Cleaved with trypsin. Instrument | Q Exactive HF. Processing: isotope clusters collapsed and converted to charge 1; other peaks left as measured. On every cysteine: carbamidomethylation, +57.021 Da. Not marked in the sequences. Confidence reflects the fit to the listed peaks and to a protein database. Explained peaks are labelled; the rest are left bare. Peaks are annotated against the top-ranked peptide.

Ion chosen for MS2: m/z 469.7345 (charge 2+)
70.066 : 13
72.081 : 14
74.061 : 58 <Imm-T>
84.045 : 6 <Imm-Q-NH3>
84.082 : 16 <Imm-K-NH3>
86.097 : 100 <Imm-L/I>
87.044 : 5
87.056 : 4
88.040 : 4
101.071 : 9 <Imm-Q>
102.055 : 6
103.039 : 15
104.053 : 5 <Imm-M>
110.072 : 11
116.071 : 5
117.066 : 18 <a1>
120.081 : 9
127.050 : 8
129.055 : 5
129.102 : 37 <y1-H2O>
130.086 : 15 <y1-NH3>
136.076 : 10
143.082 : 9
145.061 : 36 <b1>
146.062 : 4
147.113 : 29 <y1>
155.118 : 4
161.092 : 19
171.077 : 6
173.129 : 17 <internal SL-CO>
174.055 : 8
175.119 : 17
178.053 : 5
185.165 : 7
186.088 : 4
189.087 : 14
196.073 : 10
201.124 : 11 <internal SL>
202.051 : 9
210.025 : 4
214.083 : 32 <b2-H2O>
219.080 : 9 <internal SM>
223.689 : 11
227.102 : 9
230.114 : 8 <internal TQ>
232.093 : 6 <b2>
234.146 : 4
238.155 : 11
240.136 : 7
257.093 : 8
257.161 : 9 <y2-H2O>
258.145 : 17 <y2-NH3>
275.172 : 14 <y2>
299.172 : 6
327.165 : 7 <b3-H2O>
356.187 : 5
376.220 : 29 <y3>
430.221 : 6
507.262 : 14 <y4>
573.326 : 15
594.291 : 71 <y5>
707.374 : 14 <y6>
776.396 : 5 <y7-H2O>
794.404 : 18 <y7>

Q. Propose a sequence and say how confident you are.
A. [Carbamyl]-TSLSMTQK
Confidence: very likely, 85%

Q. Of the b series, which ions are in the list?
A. b1 and b2.

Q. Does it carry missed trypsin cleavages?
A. Zero missed sites.